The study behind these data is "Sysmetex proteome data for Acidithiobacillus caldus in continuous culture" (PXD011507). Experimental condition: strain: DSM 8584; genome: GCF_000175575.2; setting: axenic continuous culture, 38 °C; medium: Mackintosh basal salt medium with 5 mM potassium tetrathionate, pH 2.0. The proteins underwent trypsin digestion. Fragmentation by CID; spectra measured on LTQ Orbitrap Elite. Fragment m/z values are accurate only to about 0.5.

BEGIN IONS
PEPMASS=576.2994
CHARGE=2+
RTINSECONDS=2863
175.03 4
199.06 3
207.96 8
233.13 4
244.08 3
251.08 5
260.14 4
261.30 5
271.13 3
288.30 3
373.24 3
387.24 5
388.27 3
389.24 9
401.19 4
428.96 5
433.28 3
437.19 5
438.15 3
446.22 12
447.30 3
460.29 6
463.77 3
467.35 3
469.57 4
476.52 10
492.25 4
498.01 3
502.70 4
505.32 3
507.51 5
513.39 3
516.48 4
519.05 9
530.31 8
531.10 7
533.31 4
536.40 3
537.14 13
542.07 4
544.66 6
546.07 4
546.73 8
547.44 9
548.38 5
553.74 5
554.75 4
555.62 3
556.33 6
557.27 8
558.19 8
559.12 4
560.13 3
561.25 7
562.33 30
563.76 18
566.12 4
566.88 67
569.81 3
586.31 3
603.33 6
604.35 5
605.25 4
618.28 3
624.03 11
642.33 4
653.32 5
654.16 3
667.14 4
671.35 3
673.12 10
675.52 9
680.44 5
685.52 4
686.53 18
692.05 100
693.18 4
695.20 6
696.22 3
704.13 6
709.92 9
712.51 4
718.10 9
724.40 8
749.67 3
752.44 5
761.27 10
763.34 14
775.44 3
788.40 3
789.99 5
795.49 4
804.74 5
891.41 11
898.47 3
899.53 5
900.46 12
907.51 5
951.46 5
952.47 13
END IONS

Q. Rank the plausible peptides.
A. FLQASLDAMR
P(correct): 0.99
Runners-up: none close

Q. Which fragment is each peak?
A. precursor-H2O++ at 566.88 | y7 at 763.34 | y8++ at 446.22 | y8 at 891.41 | b3 at 389.24 | b5-NH3 at 530.31 | b4 at 460.29 | y1 at 175.03 | y4 at 492.25 | b6-H2O at 642.33 | a2 at 233.13 | b7 at 775.44